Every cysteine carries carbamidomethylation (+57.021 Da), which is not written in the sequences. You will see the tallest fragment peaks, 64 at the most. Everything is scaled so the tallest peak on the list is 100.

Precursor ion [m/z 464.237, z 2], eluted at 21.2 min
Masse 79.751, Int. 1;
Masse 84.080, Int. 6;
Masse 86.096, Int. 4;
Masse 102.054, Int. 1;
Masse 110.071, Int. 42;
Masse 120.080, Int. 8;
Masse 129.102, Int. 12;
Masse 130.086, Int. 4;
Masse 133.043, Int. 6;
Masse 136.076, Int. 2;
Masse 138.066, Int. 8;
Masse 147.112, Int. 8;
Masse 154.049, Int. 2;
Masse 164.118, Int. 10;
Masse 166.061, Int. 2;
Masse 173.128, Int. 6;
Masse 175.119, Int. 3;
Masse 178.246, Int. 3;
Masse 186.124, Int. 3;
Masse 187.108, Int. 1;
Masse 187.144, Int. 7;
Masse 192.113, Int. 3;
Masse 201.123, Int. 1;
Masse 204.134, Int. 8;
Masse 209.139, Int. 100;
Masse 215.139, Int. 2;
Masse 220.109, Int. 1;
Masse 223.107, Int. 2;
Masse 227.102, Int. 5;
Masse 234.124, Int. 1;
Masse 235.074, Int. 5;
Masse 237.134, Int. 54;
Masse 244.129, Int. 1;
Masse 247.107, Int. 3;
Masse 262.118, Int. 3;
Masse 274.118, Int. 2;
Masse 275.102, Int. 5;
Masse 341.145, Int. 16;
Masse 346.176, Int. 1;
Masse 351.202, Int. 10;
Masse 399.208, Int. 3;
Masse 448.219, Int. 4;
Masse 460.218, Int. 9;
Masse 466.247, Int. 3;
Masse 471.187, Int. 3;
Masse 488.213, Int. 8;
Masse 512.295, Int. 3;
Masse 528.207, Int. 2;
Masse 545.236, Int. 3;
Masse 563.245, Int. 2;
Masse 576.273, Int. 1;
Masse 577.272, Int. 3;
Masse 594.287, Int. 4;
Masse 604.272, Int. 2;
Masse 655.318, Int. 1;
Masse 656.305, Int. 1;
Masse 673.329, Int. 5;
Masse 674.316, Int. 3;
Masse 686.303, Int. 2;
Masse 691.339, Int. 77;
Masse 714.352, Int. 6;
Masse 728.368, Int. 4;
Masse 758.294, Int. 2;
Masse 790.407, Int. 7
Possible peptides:
1. HVPENFGK - secure, 99%
Modifications: none
Formula: C42H62N12O12
Monoisotopic mass: 926.4610 Da
Share of listed intensity explained: 76%
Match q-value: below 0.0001
Residues whose order the peaks leave open: E4-N5
Labelled peaks: {"84.080": "Imm-K-NH3", "102.054": "Imm-E", "110.071": "Imm-H", "120.080": "Imm-F", "129.102": "y1-H2O", "130.086": "y1-NH3", "147.112": "y1", "186.124": "y2-H2O", "187.108": "y2-NH3", "204.134": "y2", "209.139": "a2", "227.102": "internal PE", "234.124": "internal NF-CO", "237.134": "b2", "262.118": "internal NF", "341.145": "internal PEN", "346.176": "y6++", "351.202": "y3", "448.219": "y4-NH3", "488.213": "internal PENF", "545.236": "internal PENFG", "576.273": "y5-H2O", "577.272": "b5", "594.287": "y5", "673.329": "y6-H2O", "674.316": "y6-NH3", "691.339": "y6", "790.407": "y7"}

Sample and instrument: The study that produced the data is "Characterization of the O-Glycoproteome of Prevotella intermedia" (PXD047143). The sample is from Prevotella intermedia ATCC 25611 = DSM 20706. Sample details: strain: ATCC 25611. Proteins were cut into peptides with trypsin. Measured on Orbitrap Fusion Lumos.